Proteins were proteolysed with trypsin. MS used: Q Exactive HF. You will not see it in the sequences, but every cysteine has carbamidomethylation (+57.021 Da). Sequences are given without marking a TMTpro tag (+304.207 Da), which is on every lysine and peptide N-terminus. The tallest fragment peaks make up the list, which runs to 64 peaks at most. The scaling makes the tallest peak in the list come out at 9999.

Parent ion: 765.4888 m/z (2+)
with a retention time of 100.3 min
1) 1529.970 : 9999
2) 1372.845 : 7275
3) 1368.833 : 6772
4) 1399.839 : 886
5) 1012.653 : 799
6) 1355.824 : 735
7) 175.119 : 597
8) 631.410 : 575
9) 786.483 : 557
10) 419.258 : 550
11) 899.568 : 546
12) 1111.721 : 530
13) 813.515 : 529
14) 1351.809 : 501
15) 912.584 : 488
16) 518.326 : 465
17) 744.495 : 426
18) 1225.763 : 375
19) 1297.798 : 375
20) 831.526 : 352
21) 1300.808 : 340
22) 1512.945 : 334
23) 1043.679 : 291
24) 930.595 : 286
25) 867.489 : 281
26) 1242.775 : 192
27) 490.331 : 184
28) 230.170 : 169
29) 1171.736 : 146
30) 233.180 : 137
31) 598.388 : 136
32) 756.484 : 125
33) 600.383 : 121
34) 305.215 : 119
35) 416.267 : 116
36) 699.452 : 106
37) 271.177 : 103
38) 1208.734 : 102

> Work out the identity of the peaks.
y1+ at 175.119, y5+ at 600.383, y6+ at 699.452, y7+ at 786.483, y8+ at 899.568, y9+ at 1012.653, y10+ at 1111.721, b1+ at 419.258, b2+ at 518.326, b3+ at 631.410, b4+ at 744.495, b5+ at 831.526, b6+ at 930.595, b7+ at 1043.679, b8+ at 1171.736, b9+ at 1242.775, y2-NH3+ at 271.177, b5-H2O+ at 813.515, b6-H2O+ at 912.584, a2+ at 490.331, parent-H2O++ at 756.484, parent+ at 1529.970, intact tag at 305.215

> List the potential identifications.
NVLISVLQAIR
Conf.: very strong

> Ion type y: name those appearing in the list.
y1, y5, y6, y7, y8, y9 and y10.

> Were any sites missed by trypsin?
Zero missed sites.